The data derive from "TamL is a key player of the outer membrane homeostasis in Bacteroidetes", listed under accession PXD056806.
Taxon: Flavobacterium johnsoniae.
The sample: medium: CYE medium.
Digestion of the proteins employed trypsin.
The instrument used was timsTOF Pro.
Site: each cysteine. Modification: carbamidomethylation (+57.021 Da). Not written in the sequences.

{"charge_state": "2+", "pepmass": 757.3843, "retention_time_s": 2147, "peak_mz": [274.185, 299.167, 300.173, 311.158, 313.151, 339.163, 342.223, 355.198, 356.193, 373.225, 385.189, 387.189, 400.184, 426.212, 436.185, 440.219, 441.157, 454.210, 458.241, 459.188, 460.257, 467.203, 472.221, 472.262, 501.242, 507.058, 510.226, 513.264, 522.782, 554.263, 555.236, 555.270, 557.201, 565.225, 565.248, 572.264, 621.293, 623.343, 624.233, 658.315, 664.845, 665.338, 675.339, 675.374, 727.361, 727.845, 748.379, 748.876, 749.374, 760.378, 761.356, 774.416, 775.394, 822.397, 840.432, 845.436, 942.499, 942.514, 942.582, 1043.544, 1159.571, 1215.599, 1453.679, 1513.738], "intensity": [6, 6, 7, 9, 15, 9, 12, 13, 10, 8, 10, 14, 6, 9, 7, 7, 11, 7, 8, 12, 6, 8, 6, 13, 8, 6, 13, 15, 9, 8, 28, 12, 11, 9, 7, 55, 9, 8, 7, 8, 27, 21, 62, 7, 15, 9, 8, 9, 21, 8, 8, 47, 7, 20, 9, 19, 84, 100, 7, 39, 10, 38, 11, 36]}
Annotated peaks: y2 at 274.19 | y4 at 460.26 | y6 at 675.34 | y7 at 774.42 | y8 at 845.44 | y9 at 942.50 | y10 at 1043.54 | y12 at 1215.60 | y13^2 at 664.85 | b3 at 299.17 | b4 at 356.19 | b6 at 572.26 | y6-NH3 at 658.32 | y10-H2O^2 at 513.26 | b4-NH3 at 339.16 | b6-H2O at 554.26 | b6-NH3 at 555.24 | b9-NH3 at 822.40 | precursor-H2O^2 at 748.38 | precursor-NH3^2 at 748.88 | internal PAVS at 355.20 | internal LGDT at 387.19 | internal NLGD at 400.18
Proposed sequence: ANLGDTPAVSQADVR
Est. probability: 99%
Next best: none found
PTMs: none | Monoisotopic mass: 1512.7532 Da | Mass error: +0.5 ppm | Backbone bonds with an ion: 10 of 14 | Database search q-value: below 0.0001 | Source protein: Starch-binding associating with outer membrane (SAMN05444388_10451, A0A1M5M536) | Protein positions: 406-420 | Observed mass: 1512.754 Da | Stretches of unproven order: A1-N2, S10-Q11, A12-D13, V14-R15